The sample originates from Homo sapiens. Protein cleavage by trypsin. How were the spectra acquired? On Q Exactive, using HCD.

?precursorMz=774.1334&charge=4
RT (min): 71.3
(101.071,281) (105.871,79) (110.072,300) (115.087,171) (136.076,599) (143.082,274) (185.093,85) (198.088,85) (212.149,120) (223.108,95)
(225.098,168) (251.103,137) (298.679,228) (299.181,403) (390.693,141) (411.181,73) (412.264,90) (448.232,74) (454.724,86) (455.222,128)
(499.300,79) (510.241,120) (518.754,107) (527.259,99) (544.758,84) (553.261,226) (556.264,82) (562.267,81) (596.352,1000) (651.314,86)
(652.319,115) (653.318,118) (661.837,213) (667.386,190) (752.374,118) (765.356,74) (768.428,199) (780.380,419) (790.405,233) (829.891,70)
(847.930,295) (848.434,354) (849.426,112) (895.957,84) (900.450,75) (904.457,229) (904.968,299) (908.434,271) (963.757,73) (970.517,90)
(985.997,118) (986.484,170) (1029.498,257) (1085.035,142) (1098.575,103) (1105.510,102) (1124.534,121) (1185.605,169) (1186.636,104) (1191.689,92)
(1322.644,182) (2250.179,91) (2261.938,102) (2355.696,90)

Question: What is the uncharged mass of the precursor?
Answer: 3092.504 Da, which is the difference m/z − 1.00728 multiplied by 4.

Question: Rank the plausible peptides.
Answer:
1. AAVSHWQQQSYLDSGIHSGATTTAPSLSGK(+8), 0.99

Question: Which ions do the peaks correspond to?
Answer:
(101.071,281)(imm(Q)) (105.871,79)(?) (110.072,300)(imm(H)) (115.087,171)(a2) (136.076,599)(imm(Y)) (143.082,274)(b2) (185.093,85)(internal PS) (198.088,85)(?) (212.149,120)(y2) (223.108,95)(internal SY-CO)
(225.098,168)(internal SH) (251.103,137)(internal SY) (298.679,228)(y6²⁺) (299.181,403)(y3) (390.693,141)(b7²⁺) (411.181,73)(internal SHW) (412.264,90)(y4) (448.232,74)(b5-H2O) (454.724,86)(b8²⁺) (455.222,128)(?)
(499.300,79)(y5) (510.241,120)(b9-NH3²⁺) (518.754,107)(b9²⁺) (527.259,99)(?) (544.758,84)(?) (553.261,226)(b10-H2O²⁺) (556.264,82)(?) (562.267,81)(b10²⁺) (596.352,1000)(y6) (651.314,86)(?)
(652.319,115)(b6) (653.318,118)(y14-NH3²⁺) (661.837,213)(y14²⁺) (667.386,190)(y7) (752.374,118)(?) (765.356,74)(?) (768.428,199)(y8) (780.380,419)(b7) (790.405,233)(y17²⁺) (829.891,70)(b15²⁺)
(847.930,295)(y18²⁺) (848.434,354)(y18²⁺ M+1) (849.426,112)(?) (895.957,84)(y19-NH3²⁺) (900.450,75)(?) (904.457,229)(y19²⁺) (904.968,299)(?) (908.434,271)(b8) (963.757,73)(?) (970.517,90)(y10)
(985.997,118)(y20²⁺) (986.484,170)(?) (1029.498,257)(y21²⁺) (1085.035,142)(y22-NH3²⁺) (1098.575,103)(y12) (1105.510,102)(b10-H2O) (1124.534,121)(?) (1185.605,169)(y13) (1186.636,104)(?) (1191.689,92)(?)
(1322.644,182)(?) (2250.179,91)(?) (2261.938,102)(?) (2355.696,90)(?)

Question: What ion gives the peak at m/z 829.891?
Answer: At m/z 829.891 the ion is b15²⁺, which denotes the first 15 residues (AAVSHWQQQSYLDSG), charge 2+.

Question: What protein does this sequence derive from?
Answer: Catenin beta-1 (CTNNB1, P35222), residues 20 to 49.

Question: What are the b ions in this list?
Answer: b2, b6, b7, b8, b9, b10 and b15.